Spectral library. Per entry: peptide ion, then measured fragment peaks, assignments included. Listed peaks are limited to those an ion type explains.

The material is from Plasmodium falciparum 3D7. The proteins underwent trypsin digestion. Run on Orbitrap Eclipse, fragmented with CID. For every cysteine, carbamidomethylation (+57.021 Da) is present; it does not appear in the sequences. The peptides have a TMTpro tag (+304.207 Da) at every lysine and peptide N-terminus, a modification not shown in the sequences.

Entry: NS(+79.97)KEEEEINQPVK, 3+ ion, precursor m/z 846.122
* 451.320:22 "y1"
* 460.796:3 "b3-H3PO4++"
* 488.280:6 "b2-H3PO4"
* 525.316:4 "b4-H3PO4++"
* 550.388:7 "y2"
* 574.305:4 "b4++"
* 589.836:5 "b5-H3PO4++"
* 638.826:6 "b5++"
* 647.442:100 "y3"
* 654.359:7 "b6-H3PO4++"
* 703.347:7 "b6++"
* 718.881:19 "b7-H3PO4++"
* 757.489:4 "y4-H2O"
* 758.475:12 "y4-NH3"
* 767.868:17 "b7++"
* 775.422:24 "b8-H3PO4++"
* 775.501:8 "y4"
* 824.412:27 "b8++"
* 832.443:19 "b9-H3PO4++"
* 872.519:4 "y5-NH3"
* 881.433:14 "b9++"
* 889.543:23 "y5"
* 896.473:60 "b10-H3PO4++"
* 936.951:7 "b10-NH3++"
* 945.462:72 "b10++"
* 976.054:7 "y11++"
* 994.528:6 "b12-H3PO4++"
* 1002.628:8 "y6"
* 1043.522:9 "b12++"
* 1260.715:3 "y8"
Probability correct: 0.99